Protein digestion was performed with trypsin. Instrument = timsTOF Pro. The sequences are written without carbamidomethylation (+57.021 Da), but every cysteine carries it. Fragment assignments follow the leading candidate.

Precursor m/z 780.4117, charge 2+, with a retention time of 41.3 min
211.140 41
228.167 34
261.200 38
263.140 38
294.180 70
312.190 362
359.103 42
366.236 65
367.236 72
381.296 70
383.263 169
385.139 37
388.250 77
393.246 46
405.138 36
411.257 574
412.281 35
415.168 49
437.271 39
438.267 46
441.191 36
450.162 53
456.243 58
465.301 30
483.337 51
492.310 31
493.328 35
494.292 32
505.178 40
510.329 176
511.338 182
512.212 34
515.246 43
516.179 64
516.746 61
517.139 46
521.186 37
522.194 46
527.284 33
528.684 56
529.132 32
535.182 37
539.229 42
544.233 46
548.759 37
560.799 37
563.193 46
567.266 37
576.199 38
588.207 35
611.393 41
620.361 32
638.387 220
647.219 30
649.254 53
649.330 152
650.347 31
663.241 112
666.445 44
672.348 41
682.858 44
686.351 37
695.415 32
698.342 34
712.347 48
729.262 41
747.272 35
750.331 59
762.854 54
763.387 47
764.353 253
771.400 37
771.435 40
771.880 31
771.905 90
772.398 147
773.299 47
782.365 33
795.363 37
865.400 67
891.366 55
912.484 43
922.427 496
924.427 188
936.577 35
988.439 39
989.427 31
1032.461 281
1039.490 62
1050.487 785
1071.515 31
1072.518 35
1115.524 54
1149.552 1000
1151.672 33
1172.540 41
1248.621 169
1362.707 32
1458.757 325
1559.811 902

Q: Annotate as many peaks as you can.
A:
388.250  y3
649.330  y5
764.353  y6
865.400  y7
922.427  y8
1050.487  y9
1149.552  y10
1248.621  y11
1458.757  y13
312.190  b3
411.257  b4
510.329  b5
638.387  b6
695.415  b7
1071.515  b10
1172.540  b11
1032.461  y9-H2O
516.746  y9-H2O^2
672.348  y12-H2O^2
294.180  b3-H2O
393.246  b4-H2O
492.310  b5-H2O
383.263  a4
771.400  prec-H2O^2
771.905  prec-NH3^2
1559.811  prec
1072.518  b10 iso1

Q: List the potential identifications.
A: TPLVVQGTDCTQIK - secure, 99%

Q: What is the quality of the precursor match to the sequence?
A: The error is +4.1 ppm, given a calculated m/z of 780.4085.

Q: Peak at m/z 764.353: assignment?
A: m/z 764.353: y6, the last 6 residues (DCTQIK), charge 1+.